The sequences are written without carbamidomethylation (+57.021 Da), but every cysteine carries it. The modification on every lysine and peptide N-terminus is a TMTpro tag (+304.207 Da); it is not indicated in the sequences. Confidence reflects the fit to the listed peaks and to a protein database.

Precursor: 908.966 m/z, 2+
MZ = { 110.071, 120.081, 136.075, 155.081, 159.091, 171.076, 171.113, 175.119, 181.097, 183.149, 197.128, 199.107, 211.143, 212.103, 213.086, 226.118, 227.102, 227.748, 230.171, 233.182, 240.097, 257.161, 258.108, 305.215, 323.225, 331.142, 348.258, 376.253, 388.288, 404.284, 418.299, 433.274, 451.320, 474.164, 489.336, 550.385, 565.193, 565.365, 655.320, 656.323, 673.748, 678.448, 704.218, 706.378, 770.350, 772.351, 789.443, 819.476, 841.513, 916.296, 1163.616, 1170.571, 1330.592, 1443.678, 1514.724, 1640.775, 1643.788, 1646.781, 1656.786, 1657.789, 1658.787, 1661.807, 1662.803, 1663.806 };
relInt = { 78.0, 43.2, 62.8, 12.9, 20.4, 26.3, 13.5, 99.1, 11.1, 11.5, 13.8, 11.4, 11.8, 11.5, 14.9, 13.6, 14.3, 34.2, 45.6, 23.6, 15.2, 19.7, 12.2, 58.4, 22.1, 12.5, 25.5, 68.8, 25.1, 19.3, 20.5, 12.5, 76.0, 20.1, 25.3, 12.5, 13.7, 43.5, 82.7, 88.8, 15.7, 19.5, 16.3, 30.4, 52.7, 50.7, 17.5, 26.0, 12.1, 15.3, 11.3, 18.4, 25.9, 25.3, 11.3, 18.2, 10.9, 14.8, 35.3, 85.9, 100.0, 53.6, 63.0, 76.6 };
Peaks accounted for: [(175.119, "y1"), (655.320, "y5"), (770.350, "y6"), (376.253, "b1"), (489.336, "b2"), (706.378, "b4"), (819.476, "b5"), (257.161, "y2-NH3"), (348.258, "a1"), (331.142, "int(ICG)"), (136.075, "Imm-Y"), (305.215, "intact tag")]
Suggested sequence: AICGLIDDYSMVR
ID confidence: firm, 99%
Close rivals: nothing close
Modified residues: only the fixed ones
Formula: C72[13C]7H130N18[15N]2O24S2
Theoretical neutral mass: 1815.9184 Da
Explained intensity: 27%
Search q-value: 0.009
Protein: GPN-loop GTPase 3 (GPN3, Q9UHW5)
Taxon: Homo sapiens
Measured neutral mass: 1815.917 Da

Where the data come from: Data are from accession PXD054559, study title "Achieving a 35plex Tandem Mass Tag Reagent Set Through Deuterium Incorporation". The sample material stems from Homo sapiens. Recorded for this sample: material: cells. The sample was digested using trypsin. Dissociation method: HCD.